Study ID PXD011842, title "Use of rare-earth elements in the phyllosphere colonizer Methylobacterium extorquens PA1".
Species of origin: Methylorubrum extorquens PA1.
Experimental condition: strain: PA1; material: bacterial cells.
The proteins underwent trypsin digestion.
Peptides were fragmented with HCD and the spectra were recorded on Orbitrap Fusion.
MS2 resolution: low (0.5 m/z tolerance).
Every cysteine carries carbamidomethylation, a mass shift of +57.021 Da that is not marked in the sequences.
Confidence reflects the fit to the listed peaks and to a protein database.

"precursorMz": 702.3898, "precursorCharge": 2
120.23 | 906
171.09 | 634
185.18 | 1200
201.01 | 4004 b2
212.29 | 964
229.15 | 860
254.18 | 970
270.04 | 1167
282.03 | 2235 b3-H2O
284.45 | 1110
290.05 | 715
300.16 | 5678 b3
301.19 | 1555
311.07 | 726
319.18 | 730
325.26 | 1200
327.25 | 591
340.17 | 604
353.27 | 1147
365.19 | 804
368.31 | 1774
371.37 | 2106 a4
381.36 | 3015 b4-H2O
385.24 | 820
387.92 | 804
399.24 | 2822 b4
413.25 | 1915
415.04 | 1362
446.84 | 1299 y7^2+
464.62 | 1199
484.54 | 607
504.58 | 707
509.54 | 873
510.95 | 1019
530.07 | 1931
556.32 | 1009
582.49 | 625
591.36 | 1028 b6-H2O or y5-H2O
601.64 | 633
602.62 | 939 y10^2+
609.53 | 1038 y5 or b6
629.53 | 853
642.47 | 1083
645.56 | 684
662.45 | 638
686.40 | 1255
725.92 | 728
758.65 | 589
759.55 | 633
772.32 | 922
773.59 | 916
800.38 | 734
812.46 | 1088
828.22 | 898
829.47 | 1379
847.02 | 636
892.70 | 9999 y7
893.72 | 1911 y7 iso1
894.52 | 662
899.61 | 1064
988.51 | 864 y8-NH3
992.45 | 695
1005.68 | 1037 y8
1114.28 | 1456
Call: EAVVLPWSALYR (90%)
Modified residues: none; Share of listed intensity explained: 44%; Backbone bonds with an ion: 4 of 11; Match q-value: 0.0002; Residues the ladder does not order: E1-A2, P6-R12